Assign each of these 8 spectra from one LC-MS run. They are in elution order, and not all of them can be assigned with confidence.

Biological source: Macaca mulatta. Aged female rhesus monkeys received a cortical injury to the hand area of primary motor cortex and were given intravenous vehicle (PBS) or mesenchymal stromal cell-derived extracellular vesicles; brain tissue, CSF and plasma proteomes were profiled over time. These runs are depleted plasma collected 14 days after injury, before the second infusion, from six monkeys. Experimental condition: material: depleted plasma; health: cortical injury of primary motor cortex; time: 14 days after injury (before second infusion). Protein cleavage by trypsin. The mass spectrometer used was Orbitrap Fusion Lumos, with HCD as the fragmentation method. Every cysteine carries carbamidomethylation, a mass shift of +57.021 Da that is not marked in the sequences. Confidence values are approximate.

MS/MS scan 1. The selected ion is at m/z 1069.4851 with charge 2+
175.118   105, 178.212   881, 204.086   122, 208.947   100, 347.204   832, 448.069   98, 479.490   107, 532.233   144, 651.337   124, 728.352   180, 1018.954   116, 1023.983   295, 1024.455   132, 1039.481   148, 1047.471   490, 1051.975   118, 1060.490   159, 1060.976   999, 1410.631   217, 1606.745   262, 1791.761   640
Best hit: TCNRPVPQHGGPSCAGDATR, 0.90
Backbone bonds with an ion: 5 of 19
Measured neutral mass: 2136.956 Da
Order taken from the database: C2-R4, P5-V6, P7-D17, A18-T19
What each peak is: 175.118 (y(1)) | 347.204 (y(3)) | 1410.631 (y(14)) | 1606.745 (y(16)) | 1018.954 (y(19)^2) | 532.233 (b(4)) | 728.352 (b(6)) | 1791.761 (b(17)) | 1060.490 (parent-H2O^2) | 1060.976 (parent-NH3^2)

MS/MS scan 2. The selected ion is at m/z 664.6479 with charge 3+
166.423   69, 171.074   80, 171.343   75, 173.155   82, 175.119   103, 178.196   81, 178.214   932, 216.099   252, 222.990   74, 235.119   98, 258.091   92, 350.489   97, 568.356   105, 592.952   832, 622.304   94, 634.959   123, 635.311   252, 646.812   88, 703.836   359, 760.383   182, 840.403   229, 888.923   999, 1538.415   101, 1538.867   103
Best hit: TNPCLHGGRCLEVEGHR, 0.90
Backbone bonds with an ion: 6 of 16
Measured neutral mass: 1990.922 Da
Order taken from the database: T1-N2, G7-H16
What each peak is: 175.119 (y(1)) | 635.311 (y(11)^2) | 703.836 (y(12)^2) | 760.383 (y(13)^2) | 840.403 (y(14)^2) | 888.923 (y(15)^2) | 592.952 (y(15)^3) | 216.099 (b(2)) | 258.091 (PC internal)

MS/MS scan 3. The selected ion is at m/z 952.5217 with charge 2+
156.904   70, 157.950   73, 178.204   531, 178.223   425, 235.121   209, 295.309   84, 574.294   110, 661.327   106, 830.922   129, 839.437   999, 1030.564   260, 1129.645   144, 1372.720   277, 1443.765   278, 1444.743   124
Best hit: LLPHANEVSQKIGENVR, 0.90
Backbone bonds with an ion: 5 of 16
Measured neutral mass: 1903.029 Da
Order taken from the database: P3-H4, N6-V8, S9-I12, G13-R17
What each peak is: 574.294 (y(5)) | 1030.564 (y(9)) | 1372.720 (y(12)) | 1443.765 (y(13)) | 839.437 (y(15)^2) | 830.922 (y(15)-NH3^2) | 235.121 (PH internal)

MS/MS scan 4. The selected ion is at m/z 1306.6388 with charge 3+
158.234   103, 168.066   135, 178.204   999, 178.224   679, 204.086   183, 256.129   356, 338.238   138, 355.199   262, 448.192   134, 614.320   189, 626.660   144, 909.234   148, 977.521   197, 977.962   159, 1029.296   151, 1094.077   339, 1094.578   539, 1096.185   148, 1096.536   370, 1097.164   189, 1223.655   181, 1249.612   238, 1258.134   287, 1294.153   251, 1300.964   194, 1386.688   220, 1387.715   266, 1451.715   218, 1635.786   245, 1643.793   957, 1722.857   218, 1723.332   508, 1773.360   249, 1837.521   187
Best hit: ATTVTGTPCQEWAAQEPHSHRIFTPETNPRAGLEK, 0.60
Measured neutral mass: 3916.895 Da
What each peak is: 1094.077 (y(19)^2) | 1258.134 (y(22)^2) | 1386.688 (y(24)^2) | 1643.793 (y(28)^2) | 1722.857 (y(30)^2) | 1773.360 (y(31)^2) | 1249.612 (y(22)-NH3^2) | 256.129 (b(3)-H2O) | 355.199 (b(4)-H2O) | 614.320 (b(7)-H2O) | 1300.964 (parent-NH3^3) | 1094.578 (y(19)^2 13C)

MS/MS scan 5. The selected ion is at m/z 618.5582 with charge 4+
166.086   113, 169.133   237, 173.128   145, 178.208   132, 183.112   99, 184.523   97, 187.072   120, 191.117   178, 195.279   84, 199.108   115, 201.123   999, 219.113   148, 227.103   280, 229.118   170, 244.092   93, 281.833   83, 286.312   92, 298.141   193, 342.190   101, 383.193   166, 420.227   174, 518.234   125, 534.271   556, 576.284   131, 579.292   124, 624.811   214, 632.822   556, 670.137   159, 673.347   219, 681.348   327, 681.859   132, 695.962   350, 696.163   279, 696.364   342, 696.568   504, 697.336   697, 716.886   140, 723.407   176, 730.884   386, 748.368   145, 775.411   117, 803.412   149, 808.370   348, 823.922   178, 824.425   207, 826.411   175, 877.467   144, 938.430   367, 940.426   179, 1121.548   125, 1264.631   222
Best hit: FTDHLKYVM[Oxidation]LPVADQYNCIK, 0.90
Backbone bonds with an ion: 9 of 19
Measured neutral mass: 2470.204 Da
Order taken from the database: F1-M9, C18-K20
What each peak is: 420.227 (y(3)) | 534.271 (y(4)) | 697.336 (y(5)) | 940.426 (y(7)) | 576.284 (b(9)^2) | 1264.631 (b(10)) | 632.822 (b(10)^2) | 681.348 (b(11)^2) | 730.884 (b(12)^2) | 823.922 (b(14)^2) | 808.370 (y(6)-NH3) | 383.193 (PVAD internal) | 824.425 (b(14)^2 13C)

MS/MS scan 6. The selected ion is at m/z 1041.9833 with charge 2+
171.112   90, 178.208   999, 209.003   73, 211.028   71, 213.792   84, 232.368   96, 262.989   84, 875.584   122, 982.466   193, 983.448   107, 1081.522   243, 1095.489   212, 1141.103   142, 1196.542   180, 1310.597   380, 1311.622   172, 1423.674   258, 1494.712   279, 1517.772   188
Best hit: GLSDDTALNDVRLFCCLN, 0.90
Backbone bonds with an ion: 8 of 17
Measured neutral mass: 2081.952 Da
Order taken from the database: G1-L2, S3-T6, R12-F14, C15-N18
What each peak is: 982.466 (y(7)) | 1081.522 (y(8)) | 1196.542 (y(9)) | 1310.597 (y(10)) | 1423.674 (y(11)) | 1494.712 (y(12)) | 171.112 (b(2)) | 1517.772 (b(14))

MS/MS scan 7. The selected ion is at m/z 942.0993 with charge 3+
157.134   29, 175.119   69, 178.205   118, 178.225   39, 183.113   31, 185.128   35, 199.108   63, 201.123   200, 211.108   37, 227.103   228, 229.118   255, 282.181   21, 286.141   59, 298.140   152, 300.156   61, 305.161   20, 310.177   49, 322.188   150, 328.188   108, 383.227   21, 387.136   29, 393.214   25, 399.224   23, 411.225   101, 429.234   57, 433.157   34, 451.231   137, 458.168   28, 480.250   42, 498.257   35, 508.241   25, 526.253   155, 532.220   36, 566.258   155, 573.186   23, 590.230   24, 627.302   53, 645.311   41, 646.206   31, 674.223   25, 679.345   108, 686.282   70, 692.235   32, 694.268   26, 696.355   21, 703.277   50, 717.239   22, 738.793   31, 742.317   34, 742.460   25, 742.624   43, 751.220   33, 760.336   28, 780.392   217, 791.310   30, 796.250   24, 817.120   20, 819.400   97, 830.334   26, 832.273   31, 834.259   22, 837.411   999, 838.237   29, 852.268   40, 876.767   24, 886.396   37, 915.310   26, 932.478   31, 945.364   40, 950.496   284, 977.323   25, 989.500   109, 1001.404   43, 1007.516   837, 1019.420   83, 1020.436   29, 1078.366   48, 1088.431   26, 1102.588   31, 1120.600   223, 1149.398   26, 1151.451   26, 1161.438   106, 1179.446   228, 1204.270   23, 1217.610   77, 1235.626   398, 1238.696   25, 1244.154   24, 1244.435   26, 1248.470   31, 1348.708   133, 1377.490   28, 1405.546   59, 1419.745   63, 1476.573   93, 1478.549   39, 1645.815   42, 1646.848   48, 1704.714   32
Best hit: EVVTSEDGSDCPEAIDLGIGTLDEFR, 0.99
Backbone bonds with an ion: 20 of 25
Measured neutral mass: 2823.276 Da
Order taken from the database: E1-V2, S5-E6, G8-D10, P12-E13
What each peak is: 175.119 (y(1)) | 322.188 (y(2)) | 451.231 (y(3)) | 566.258 (y(4)) | 679.345 (y(5)) | 780.392 (y(6)) | 837.411 (y(7)) | 950.496 (y(8)) | 1007.516 (y(9)) | 1120.600 (y(10)) | 1235.626 (y(11)) | 1348.708 (y(12)) | 1419.745 (y(13)) | 229.118 (b(2)) | 328.188 (b(3)) | 429.234 (b(4)) | 645.311 (b(6)) | 760.336 (b(7)) | 1019.420 (b(10)) | 1179.446 (b(11)) | 1405.546 (b(13)) | 1476.573 (b(14)) | 305.161 (y(2)-NH3) | 819.400 (y(7)-H2O) | 932.478 (y(8)-H2O) | 989.500 (y(9)-H2O) | 1102.588 (y(10)-H2O) | 1217.610 (y(11)-H2O) | 211.108 (b(2)-H2O) | 310.177 (b(3)-H2O) | 411.225 (b(4)-H2O) | 498.257 (b(5)-H2O) | 627.302 (b(6)-H2O) | 1001.404 (b(10)-H2O) | 1161.438 (b(11)-H2O) | 201.123 (a(2)) | 1151.451 (a(11)) | 157.134 (AI-CO internal) | 185.128 (AI internal) | 199.108 (PE-CO internal) | 227.103 (PE internal) | 286.141 (DLG internal) | 298.140 (PEA internal) | 300.156 (AID internal) | 387.136 (CPE internal) | 399.224 (IDLG internal) | 433.157 (TSED internal) | 458.168 (CPEA internal) | 526.253 (PEAID internal)

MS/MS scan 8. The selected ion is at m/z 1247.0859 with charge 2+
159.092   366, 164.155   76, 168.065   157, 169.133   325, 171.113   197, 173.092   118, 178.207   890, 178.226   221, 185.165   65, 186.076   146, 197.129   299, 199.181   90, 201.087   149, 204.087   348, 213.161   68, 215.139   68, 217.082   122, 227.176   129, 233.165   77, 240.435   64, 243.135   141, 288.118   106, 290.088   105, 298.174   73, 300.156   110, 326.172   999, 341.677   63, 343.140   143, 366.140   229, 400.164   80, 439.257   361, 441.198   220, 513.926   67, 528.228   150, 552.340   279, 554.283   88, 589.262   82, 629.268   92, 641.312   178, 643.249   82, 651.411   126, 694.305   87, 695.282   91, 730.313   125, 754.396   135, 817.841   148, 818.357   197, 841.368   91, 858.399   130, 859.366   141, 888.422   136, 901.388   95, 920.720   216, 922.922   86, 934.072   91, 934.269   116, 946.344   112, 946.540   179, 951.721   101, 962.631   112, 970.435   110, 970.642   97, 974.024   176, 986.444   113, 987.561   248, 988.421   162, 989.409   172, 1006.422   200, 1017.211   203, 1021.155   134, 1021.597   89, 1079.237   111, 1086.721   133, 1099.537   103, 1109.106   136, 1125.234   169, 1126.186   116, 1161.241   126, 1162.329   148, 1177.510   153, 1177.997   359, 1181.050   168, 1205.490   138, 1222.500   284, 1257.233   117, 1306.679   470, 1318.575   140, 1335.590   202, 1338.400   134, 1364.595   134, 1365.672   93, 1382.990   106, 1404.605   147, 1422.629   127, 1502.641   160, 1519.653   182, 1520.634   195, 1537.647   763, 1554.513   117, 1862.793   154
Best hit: SSWGPNTFESELSDPVELLVAES, 0.90
Backbone bonds with an ion: 8 of 22
Measured neutral mass: 2492.157 Da
Order taken from the database: S1-N6, F8-E9, S10-E11, P15-E17, L18-S23
What each peak is: 629.268 (b(6)) | 730.313 (b(7)) | 1006.422 (b(9)) | 1222.500 (b(11)) | 1335.590 (b(12)) | 1422.629 (b(13)) | 1537.647 (b(14)) | 1862.793 (b(17)) | 217.082 (y(2)-H2O) | 288.118 (y(3)-H2O) | 343.140 (b(3)-H2O) | 400.164 (b(4)-H2O) | 859.366 (b(8)-H2O) | 988.421 (b(9)-H2O) | 989.409 (b(9)-NH3) | 1205.490 (b(11)-NH3) | 1318.575 (b(12)-NH3) | 1404.605 (b(13)-H2O) | 1519.653 (b(14)-H2O) | 1520.634 (b(14)-NH3) | 300.156 (VAE internal) | 326.172 (PVE internal) | 439.257 (PVEL internal) | 441.198 (DPVE internal) | 552.340 (PVELL internal) | 589.262 (PNTFE internal) | 651.411 (PVELLV internal) | 159.092 (immonium W)